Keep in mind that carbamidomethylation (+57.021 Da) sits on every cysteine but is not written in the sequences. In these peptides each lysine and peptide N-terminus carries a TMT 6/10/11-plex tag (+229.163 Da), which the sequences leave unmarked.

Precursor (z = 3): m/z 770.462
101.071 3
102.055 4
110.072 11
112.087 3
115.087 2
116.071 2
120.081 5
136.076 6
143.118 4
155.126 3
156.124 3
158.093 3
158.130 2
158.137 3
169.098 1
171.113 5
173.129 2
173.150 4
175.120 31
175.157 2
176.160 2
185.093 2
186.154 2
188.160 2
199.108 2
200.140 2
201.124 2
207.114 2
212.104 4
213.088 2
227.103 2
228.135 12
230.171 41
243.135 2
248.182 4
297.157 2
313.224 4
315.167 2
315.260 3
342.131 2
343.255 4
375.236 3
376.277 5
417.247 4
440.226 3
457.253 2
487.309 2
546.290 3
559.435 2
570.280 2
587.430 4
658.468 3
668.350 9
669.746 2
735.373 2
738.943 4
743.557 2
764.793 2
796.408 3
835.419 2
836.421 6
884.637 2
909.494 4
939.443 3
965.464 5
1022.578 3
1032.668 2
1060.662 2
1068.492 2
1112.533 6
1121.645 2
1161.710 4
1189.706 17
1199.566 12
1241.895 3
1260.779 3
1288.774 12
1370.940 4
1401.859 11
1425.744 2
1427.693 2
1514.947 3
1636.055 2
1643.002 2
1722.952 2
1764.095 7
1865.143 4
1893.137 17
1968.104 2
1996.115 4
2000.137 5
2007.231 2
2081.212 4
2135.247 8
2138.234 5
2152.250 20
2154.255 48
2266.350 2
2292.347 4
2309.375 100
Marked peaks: y(1)+ +R 175.120 | y(3)+ +IE 417.247 | y(4)+ +E 546.290 | y(7)+ +YTE 939.443 | y(8)+ +E 1068.492 | y(9)+ +K 1425.744 | y(12)+ +ALI 1722.952 | b(1)+ +K 587.430 | b(2)+ +A 658.468 | b(4)+ +LI 884.637 | b(5)+ +K 1241.895 | b(6)+ +E 1370.940 | b(9)+ +YTE 1764.095 | b(10)+ +E 1893.137 | b(12)+ +IE 2135.247 | y(1)-NH3+ 158.093 | a(1)+ 559.435 | a(3)+ 743.557 | a(10)+ 1865.143 | parent-NH3+++ 764.793 | parent+ 2309.375 | imm E 102.055 | imm R-NH3 112.087 | imm Y 136.076 | intact tag 230.171
Match: KALIKEYTEEIER
Estimated confidence: near certain, 99%
Formula: C96[13C]12H180N21[15N]3O30
Calculated monoisotopic mass: 2308.3611 Da
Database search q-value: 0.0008
Protein: Kinesin-like protein KIF11 (KIF11, P52732)
Residues the ladder does not order: Y7-E9, I11-E12

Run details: The sample analysed here came from Homo sapiens. Sample details: strain: iPSC line with NKX2-1 GFP and SFTPC tdTomato reporters; material: iPSC-derived alveolar epithelial type 2 cells; genotype: doxycycline-inducible KRAS G12D in AAVS1; extract: whole proteome; tmt mix: doxycycline vs vehicle. Enzymatic digestion was performed using trypsin. Instrument: Q Exactive HF-X. Peaks come from MaxQuant's processed lists, in which most multiply charged fragments are given as 1+.